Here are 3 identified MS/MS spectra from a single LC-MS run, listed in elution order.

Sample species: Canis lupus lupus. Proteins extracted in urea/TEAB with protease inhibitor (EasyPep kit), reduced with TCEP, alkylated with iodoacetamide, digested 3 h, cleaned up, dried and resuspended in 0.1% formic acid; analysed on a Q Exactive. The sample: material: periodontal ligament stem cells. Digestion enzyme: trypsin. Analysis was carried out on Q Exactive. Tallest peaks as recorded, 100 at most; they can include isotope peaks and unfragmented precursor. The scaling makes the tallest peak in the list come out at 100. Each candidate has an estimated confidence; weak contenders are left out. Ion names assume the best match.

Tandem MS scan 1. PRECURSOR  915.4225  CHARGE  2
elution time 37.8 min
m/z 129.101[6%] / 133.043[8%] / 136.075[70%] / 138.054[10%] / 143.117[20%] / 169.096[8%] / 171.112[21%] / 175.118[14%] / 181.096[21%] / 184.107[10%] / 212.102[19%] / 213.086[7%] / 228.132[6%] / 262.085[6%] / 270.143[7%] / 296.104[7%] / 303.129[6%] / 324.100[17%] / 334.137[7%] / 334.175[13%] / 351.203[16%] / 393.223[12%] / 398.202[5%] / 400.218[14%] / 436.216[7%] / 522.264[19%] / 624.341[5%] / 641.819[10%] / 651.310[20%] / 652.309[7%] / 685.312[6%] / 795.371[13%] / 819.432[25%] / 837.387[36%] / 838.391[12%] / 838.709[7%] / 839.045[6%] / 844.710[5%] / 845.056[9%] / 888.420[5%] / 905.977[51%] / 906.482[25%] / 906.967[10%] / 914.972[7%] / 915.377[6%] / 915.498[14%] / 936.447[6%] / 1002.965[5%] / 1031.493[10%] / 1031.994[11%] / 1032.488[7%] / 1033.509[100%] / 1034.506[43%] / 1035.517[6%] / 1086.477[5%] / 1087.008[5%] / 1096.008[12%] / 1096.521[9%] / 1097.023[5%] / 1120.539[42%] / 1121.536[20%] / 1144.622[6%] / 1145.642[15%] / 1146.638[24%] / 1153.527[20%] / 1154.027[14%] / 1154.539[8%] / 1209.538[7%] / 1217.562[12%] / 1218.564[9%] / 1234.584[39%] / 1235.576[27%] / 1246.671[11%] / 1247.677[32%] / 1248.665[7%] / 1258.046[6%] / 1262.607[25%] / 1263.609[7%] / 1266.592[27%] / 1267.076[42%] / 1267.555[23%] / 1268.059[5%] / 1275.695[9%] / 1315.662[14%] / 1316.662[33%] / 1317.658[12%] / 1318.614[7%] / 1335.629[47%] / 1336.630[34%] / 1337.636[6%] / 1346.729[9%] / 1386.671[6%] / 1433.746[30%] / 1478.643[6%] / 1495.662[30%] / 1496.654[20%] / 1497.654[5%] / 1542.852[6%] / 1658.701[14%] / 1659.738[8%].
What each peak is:
1033.51,y8
136.08,immonium Y
1335.63,y11
1034.51,y8 13C
1120.54,y9
1234.58,y10
837.39,y6
1336.63,y11 13C
1495.66,y12
171.11,b2
1121.54,y9 13C
143.12,a2
651.31,y5
1496.65,y12 13C
522.26,y4
175.12,y1
334.18,b3
393.22,y3
1217.56,y10-NH3
838.39,y6 13C
1218.56,y10-NH3 13C
133.04,immonium C(cam)
1318.61,y11-NH3
652.31,y5 13C
936.45,y7
1337.64,y11 13C2
303.13,internal TNS
1035.52,y8 13C2
1478.64,y12-NH3
1497.65,y12 13C2
398.20,internal NSPV
Top candidate: AVYC(+57.02)TNSPVWEEAFR picked at isotope +1, 99%
Molecular formula: C82H117N21O25S
Calculated monoisotopic mass: 1827.8250 Da
Share of listed intensity explained: 44%
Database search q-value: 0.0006
Order taken from the database: A1-V2, A13-F14

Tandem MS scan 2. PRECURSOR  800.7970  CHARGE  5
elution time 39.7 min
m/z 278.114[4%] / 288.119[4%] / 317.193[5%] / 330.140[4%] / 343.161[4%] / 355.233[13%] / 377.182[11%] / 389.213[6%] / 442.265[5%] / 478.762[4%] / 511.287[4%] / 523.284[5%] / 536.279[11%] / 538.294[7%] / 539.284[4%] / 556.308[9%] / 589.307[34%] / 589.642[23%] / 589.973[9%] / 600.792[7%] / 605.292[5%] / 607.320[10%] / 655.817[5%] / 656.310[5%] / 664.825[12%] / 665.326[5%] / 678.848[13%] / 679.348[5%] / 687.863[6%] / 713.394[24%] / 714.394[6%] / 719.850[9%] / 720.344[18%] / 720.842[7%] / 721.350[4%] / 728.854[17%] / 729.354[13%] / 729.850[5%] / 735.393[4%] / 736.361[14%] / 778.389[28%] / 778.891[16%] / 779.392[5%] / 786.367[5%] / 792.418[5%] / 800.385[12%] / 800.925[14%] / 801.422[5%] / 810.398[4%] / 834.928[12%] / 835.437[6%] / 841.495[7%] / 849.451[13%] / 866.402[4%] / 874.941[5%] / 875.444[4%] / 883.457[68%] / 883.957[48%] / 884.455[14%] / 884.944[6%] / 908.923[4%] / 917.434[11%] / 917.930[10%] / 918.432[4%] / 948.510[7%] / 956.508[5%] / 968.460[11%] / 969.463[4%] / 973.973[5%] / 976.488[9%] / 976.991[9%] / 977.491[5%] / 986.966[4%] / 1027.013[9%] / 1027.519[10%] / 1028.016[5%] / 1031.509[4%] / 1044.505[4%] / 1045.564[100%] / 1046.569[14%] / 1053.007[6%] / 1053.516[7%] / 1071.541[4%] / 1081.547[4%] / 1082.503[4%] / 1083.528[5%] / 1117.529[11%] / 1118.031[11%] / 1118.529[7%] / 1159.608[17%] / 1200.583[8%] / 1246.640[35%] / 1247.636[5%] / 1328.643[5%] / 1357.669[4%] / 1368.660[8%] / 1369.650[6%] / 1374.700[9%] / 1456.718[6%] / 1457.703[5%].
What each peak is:
883.46,y16²⁺
883.96,y16²⁺ 13C
589.31,y16³⁺
778.39,y14²⁺
713.39,y7
589.64,y16³⁺ 13C
720.34,y13-NH3²⁺
728.85,y13²⁺
778.89,y14²⁺ 13C
884.46,y16²⁺ 13C2
729.35,y13²⁺ 13C
664.83,y12²⁺
834.93,y15²⁺
377.18,b3
1118.03,b20²⁺ 13C
917.43,b16²⁺
536.28,y10²⁺
1117.53,b20²⁺
1027.52,y19²⁺ 13C
917.93,b16²⁺ 13C
589.97,y16³⁺ 13C2
976.49,y18²⁺
719.85,y13-H2O²⁺
976.99,y18²⁺ 13C
1027.01,y19²⁺
1200.58,y11
841.50,y8
720.84,y13-NH3²⁺ 13C
1053.52,b19²⁺ 13C
1118.53,b20²⁺ 13C2
600.79,y11²⁺
714.39,y7 13C
1053.01,b19²⁺
835.44,y15²⁺ 13C
665.33,y12²⁺ 13C
656.31,y12-NH3²⁺
779.39,y14²⁺ 13C2
317.19,y3
1328.64,y12
956.51,y9
1028.02,y19²⁺ 13C2
605.29,b5
977.49,y18²⁺ 13C2
729.85,y13²⁺ 13C2
655.82,y12-H2O²⁺
973.97,b17²⁺
874.94,y16-NH3²⁺
875.44,y16-NH3²⁺ 13C
539.28,internal PEAVAA
908.92,b16-NH3²⁺
918.43,b16²⁺ 13C2
1071.54,y10
343.16,internal NLD
721.35,y13-NH3²⁺ 13C2
278.11,internal YN
866.40,b7
478.76,y9²⁺
288.12,internal TGE
Top candidate: VYNLDFNPPHVHGIDDITGEPLVQQEDDKPEAVAAR picked at isotope +1, 99%
Molecular formula: C176H268N48O59
Calculated monoisotopic mass: 3997.9446 Da
Share of listed intensity explained: 59%
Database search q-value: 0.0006
Order taken from the database: V1-N3, L4-D5, F6-N7, P8-D16, P30-V33, A34-R36

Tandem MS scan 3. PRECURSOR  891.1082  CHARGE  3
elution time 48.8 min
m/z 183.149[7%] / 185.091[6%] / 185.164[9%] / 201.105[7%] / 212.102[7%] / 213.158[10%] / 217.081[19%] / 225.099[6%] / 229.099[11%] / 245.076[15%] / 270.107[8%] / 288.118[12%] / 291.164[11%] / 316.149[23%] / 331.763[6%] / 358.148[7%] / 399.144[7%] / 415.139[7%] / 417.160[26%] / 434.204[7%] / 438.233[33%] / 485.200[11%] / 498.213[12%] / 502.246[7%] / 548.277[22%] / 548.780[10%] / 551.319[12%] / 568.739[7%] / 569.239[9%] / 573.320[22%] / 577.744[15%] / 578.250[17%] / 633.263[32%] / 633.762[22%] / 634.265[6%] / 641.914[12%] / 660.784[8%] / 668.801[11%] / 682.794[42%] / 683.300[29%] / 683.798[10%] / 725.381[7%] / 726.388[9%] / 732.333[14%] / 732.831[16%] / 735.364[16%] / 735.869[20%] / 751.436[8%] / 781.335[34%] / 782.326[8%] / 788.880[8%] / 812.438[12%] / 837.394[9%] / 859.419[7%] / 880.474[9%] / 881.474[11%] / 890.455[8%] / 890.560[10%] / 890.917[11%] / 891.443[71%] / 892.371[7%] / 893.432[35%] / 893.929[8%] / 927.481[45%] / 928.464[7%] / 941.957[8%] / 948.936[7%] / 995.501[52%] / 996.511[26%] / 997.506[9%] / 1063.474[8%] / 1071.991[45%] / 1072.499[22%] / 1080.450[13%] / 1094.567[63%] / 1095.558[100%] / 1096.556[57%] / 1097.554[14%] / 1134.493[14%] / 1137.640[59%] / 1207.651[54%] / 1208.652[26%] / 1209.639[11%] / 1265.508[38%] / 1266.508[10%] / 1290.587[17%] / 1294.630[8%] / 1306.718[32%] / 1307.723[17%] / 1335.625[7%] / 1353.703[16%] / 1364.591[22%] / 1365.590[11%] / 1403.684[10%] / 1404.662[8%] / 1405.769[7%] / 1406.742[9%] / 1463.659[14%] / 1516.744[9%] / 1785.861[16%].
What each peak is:
1094.57,y10
1207.65,y11
995.50,y9
682.79,b13²⁺
1265.51,b12
781.34,b7
438.23,y4
633.26,b12²⁺
1306.72,y12
683.30,b13²⁺ 13C
1208.65,y11 13C
996.51,y9 13C
633.76,b12²⁺ 13C
1364.59,b13
1307.72,y12 13C
732.83,b14²⁺ 13C
732.33,b14²⁺
1463.66,b14
1080.45,b10
551.32,y5
498.21,b4
485.20,internal PSN(+0.98)GQ
1365.59,b13 13C
881.47,y8 13C
291.16,y3
683.80,b13²⁺ 13C2
1266.51,b12 13C
569.24,b11²⁺
997.51,y9 13C2
880.47,y8
788.88,b15²⁺
751.44,y7
1405.77,y13
634.27,b12²⁺ 13C2
Top candidate: SC(+57.02)LHPGEPSN(+0.98)GQVVLVDESLLFGSK picked at isotope +1, 90%
Molecular formula: C116H184N30O40S
Calculated monoisotopic mass: 2669.3007 Da
Share of listed intensity explained: 40%
Order taken from the database: S1-H4, P5-E7, P8-N10, S19-L20, G23-K25